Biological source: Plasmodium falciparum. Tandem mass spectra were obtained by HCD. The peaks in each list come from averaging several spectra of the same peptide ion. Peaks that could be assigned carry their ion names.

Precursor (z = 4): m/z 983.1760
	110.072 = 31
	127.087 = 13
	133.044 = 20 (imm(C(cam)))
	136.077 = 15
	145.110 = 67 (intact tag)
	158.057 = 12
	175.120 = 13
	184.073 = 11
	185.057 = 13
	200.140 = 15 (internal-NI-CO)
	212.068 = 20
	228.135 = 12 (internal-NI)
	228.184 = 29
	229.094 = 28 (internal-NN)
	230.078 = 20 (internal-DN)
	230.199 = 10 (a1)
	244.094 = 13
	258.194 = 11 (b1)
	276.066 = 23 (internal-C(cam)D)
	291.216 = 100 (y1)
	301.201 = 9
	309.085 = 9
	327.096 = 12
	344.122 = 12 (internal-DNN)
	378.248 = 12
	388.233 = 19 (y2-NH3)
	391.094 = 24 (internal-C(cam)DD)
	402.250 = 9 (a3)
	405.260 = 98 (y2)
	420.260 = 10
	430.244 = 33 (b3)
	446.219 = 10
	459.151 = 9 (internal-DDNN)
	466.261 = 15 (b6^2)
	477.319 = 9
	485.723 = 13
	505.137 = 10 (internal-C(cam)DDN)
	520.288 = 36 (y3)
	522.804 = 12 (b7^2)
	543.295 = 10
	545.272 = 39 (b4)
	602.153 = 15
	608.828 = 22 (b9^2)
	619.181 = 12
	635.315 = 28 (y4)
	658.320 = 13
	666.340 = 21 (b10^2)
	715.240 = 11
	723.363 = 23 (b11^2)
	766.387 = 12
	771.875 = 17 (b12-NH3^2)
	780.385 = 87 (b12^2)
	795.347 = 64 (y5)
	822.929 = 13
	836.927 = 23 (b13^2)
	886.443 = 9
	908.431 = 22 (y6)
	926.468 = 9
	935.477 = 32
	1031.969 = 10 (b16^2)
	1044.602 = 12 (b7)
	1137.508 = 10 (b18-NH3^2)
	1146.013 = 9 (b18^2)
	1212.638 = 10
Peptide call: (itraq4)-IGDDNK(itraq4)IGDDNNIC(cam)DDNNIC(cam)DDNNIC(cam)DDNK(itraq4) (confident)
Calculated mass: 3928.6747 Da
Explained intensity: 71%
Cleavages seen: 18 of 29